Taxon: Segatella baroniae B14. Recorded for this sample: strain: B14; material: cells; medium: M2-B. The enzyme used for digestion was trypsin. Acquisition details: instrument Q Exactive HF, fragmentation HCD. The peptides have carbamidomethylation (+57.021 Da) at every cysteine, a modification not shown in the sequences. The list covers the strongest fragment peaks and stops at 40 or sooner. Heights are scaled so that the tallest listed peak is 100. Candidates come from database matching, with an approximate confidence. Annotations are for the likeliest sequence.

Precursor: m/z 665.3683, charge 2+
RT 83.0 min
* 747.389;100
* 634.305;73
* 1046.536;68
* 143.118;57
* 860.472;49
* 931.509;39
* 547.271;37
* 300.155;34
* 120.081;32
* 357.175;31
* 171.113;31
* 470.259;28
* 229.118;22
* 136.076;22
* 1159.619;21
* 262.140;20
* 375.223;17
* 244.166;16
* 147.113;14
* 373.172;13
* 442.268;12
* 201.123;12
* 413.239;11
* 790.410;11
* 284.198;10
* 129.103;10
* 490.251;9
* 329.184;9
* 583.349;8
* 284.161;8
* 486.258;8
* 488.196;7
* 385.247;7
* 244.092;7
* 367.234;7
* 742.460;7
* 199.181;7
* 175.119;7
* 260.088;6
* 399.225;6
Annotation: 129.103 = y1-H2O; 143.118 = a2; 147.113 = y1; 171.113 = b2; 201.123 = int LS; 229.118 = int ID; 260.088 = int SGD; 262.140 = y2; 284.198 = b3; 300.155 = int IDA; 373.172 = int LSGD; 375.223 = y3; 385.247 = int AILS; 399.225 = b4; 413.239 = int IIDA; 442.268 = a5; 470.259 = b5; 490.251 = y4; 547.271 = y5; 583.349 = b6; 634.305 = y6; 747.389 = y7; 860.472 = y8; 931.509 = y9; 1046.536 = y10; 1159.619 = y11
Interpretation: GIIDAILSGDIDK, almost certain
PTMs: none
Molecular formula: C58H100N14O21
Share of listed intensity explained: 80%
Backbone bonds with an ion: 11 of 12
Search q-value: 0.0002
Protein: Phosphoenolpyruvate carboxykinase (ATP) (pckA, D8DZS4)
Protein positions: 453-465
Precursor neutral mass: 1328.722 Da
Stretches of unproven order: G1-I2